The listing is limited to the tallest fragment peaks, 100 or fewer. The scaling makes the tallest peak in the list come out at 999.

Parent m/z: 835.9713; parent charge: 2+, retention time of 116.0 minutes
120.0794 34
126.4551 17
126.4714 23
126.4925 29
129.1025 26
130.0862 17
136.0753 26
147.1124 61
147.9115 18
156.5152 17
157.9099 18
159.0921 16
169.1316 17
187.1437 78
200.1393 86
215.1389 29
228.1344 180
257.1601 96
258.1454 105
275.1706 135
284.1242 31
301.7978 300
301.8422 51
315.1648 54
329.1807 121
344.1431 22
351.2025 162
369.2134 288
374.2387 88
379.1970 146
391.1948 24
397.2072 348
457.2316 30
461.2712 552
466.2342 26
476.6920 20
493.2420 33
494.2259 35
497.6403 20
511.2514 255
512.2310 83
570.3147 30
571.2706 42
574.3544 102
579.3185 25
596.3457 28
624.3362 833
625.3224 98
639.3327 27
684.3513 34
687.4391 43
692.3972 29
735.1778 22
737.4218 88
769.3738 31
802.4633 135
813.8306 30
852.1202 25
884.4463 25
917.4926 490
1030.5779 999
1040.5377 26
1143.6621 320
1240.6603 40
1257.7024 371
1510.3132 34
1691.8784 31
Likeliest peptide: QATINILDDLISVQK, probability 0.99
Elemental formula: C73H127N19O25
Share of listed intensity explained: 74%
Backbone bonds with an ion: 11 of 14
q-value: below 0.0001
Protein match: TATA-binding protein interacting (TIP20) domain-containing protein (SMACR_07972, A0A8S8ZMD9)
Protein positions: 543-557
Protein's organism: Sordaria macrospora
Neutral mass: 1669.928 Da
Residues whose order the peaks leave open: Q1-I4
Interpreted peaks: 129.10 y1-H2O, 130.09 y1-NH3, 147.11 y1, 187.14 int. TI-CO, 200.14 int. IN-CO, 215.14 int. TI, 228.13 int. IN, 257.16 y2-H2O, 258.15 y2-NH3, 275.17 y2, 284.12 b3-NH3, 315.16 int. SVQ, 329.18 int. TIN, 344.14 int. LDD, 374.24 y3, 397.21 b4-NH3, 457.23 int. ILDD, 461.27 y4, 511.25 b5-NH3, 574.35 y5, 624.34 b6-NH3, 687.44 y6, 737.42 b7-NH3, 802.46 y7, 917.49 y8, 1030.58 y9, 1143.66 y10, 1257.70 y11

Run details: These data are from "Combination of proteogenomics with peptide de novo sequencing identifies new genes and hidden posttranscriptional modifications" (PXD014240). Species: Sordaria macrospora. Sample details: strain: R19027 (wild type); genotype: wild type; genome: PRJNA391581; material: mycelium; time: 7 days; medium: BMM liquid medium; method: trypsin digestion, pH 8. The digesting enzyme was trypsin.